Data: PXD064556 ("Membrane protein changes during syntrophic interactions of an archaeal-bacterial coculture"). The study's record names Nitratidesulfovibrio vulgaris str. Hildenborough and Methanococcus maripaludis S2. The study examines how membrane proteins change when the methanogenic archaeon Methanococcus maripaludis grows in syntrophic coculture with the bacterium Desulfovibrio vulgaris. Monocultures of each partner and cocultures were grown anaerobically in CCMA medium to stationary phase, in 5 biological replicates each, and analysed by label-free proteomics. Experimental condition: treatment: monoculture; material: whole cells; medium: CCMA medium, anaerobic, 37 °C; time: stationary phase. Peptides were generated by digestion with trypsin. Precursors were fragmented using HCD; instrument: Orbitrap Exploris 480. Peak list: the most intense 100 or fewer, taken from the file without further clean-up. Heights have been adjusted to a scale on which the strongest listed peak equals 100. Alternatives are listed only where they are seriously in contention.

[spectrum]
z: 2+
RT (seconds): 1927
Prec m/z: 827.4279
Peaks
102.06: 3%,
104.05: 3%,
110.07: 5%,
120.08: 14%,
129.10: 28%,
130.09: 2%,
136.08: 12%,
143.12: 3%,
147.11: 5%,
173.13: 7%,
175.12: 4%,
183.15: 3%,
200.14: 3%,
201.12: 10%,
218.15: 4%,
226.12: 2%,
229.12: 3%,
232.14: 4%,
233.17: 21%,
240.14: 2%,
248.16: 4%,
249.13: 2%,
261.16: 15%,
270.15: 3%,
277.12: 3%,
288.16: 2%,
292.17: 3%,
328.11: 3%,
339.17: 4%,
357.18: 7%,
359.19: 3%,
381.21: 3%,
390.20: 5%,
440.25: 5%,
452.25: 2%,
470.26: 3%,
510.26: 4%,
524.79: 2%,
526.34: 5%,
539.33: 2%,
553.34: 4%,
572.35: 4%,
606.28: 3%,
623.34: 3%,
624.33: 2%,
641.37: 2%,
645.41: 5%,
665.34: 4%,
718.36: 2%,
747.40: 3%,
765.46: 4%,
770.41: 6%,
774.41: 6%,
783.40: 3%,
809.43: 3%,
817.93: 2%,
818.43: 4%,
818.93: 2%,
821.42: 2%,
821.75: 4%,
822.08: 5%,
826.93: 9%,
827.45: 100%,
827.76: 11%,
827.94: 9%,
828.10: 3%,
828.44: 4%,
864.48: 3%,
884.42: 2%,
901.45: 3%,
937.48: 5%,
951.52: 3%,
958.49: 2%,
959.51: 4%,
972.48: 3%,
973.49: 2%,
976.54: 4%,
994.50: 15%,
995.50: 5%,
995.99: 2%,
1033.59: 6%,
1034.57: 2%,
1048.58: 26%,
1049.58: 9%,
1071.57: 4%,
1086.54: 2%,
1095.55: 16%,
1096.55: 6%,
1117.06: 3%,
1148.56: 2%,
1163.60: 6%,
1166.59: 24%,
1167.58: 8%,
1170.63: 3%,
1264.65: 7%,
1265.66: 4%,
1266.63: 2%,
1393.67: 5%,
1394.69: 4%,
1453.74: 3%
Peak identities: y1 +R = 175.12, y2 +G = 232.14, y5 +NLI = 572.35, y7 +SD = 774.41, y8 +Y = 937.48, y9 +G = 994.50, y10 +T = 1095.55, y11 +A = 1166.59, y14 +SSI = 1453.74, b2 +SL = 201.12, b3 +S = 288.16, y11-18 = 1148.56, y14-18^2+ = 718.36, b3-18 = 270.15, b4-18 = 357.18, a2 = 173.13, precursor-18^2+ = 818.43, int. SSIA = 359.19, immonium Y = 136.08, precursor-18^2+ iso1 = 818.93, y9 iso1 = 995.50, y10 iso1 = 1096.55
Possible sequences: {"SLSSIATGYSDNLIGR": 0.99}
Elemental formula: C70H116N20O26; Precursor error: +2.6 ppm; Explained intensity: 24%; Cleavages seen: 10 of 15; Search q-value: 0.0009; Taxon: Methanococcus maripaludis; Residues the ladder does not order: S1-L2, S4-I5, S10-D11, N12-I14